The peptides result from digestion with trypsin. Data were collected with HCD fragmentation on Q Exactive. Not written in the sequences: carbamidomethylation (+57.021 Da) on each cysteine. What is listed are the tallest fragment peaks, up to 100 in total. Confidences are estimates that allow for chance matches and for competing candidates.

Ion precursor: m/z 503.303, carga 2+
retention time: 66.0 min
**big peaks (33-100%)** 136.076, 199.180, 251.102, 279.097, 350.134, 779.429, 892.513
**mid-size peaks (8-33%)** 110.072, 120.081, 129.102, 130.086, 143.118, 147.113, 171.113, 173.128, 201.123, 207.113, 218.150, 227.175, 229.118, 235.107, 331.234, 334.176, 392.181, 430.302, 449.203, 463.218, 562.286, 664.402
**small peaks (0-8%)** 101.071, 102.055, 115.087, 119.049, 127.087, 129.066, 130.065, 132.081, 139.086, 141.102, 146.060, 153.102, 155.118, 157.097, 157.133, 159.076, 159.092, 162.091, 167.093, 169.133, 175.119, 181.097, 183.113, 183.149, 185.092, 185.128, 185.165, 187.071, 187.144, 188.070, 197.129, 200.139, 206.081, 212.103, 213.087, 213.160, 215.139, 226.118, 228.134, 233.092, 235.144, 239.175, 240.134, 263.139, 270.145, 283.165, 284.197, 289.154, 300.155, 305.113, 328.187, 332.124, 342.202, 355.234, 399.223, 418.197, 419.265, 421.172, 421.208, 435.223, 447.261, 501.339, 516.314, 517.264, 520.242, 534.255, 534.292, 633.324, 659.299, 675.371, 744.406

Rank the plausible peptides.
* ILDYAVLAK - firm

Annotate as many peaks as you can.
y1-H2O = 129.102, y1-NH3 = 130.086, immonium Y = 136.076, internal AV-CO = 143.118, y1 = 147.113, internal LA-CO = 157.133, internal AV = 171.113, internal LA = 185.128, internal VL-CO = 185.165, a2 = 199.180, y2-H2O = 200.139, y2-NH3 = 201.123, internal YA-CO = 207.113, internal VL = 213.160, y2 = 218.150, b2 = 227.175, internal LD = 229.118, internal YA = 235.107, internal DY-CO = 251.102, internal DY = 279.097, internal AVL = 284.197, y3 = 331.234, internal YAV = 334.176, b3 = 342.202, internal DYA = 350.134, internal AVLA = 355.234, internal LDY = 392.181, y4 = 430.302, internal YAVL = 447.261, internal DYAV = 449.203, internal LDYA = 463.218, y5 = 501.339, y6 = 664.402, b6 = 675.371, y7 = 779.429, y8 = 892.513

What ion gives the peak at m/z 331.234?
m/z 331.234 is labelled y3, which refers to the last 3 residues (LAK), charge 1+.

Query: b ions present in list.
b2, b3 and b6.

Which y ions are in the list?
y1, y2, y3, y4, y5, y6, y7 and y8.